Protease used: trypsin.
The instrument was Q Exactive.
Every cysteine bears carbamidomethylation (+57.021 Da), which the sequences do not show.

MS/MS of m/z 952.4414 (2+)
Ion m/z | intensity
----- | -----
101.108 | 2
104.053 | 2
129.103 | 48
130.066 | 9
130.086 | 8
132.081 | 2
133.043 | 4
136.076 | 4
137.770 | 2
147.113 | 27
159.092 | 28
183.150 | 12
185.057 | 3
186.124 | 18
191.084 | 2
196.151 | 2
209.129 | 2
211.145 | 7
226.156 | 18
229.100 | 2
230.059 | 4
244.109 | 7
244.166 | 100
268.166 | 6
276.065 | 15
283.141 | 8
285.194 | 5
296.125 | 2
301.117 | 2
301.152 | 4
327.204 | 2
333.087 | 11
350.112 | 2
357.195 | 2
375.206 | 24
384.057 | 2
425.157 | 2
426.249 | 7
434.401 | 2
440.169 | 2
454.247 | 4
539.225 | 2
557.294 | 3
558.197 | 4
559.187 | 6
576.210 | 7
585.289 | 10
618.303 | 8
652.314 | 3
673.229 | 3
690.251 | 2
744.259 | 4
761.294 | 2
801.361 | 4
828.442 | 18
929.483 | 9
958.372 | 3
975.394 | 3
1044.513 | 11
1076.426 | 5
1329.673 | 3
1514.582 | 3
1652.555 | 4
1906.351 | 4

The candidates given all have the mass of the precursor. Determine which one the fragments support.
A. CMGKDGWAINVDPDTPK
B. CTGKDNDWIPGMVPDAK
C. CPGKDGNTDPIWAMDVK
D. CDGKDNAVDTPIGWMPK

D
Matching the b and y ions to the spectrum gives 3 for A, 2 for B, 1 for C and 14 for D.

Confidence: near certain
Labelled peaks: 147.113 -> y1; 244.166 -> y2; 375.206 -> y3; 618.303 -> y5; 828.442 -> y7; 929.483 -> y8; 1044.513 -> y9; 276.065 -> b2; 333.087 -> b3; 576.210 -> b5; 690.251 -> b6; 761.294 -> b7; 975.394 -> b9; 1076.426 -> b10; 129.103 -> y1-H2O; 130.086 -> y1-NH3; 226.156 -> y2-H2O; 357.195 -> y3-H2O; 558.197 -> b5-H2O; 559.187 -> b5-NH3; 673.229 -> b6-NH3; 744.259 -> b7-NH3; 958.372 -> b9-NH3; 133.043 -> a1; 183.150 -> internal PI-CO; 186.124 -> internal GK; 211.145 -> internal PI; 229.100 -> internal MP; 244.109 -> internal GW; 268.166 -> internal PIG; 301.117 -> internal DNA; 301.152 -> internal DGK; 454.247 -> internal PIGW; 585.289 -> internal PIGWM; 101.108 -> imm K; 104.053 -> imm M; 159.092 -> imm W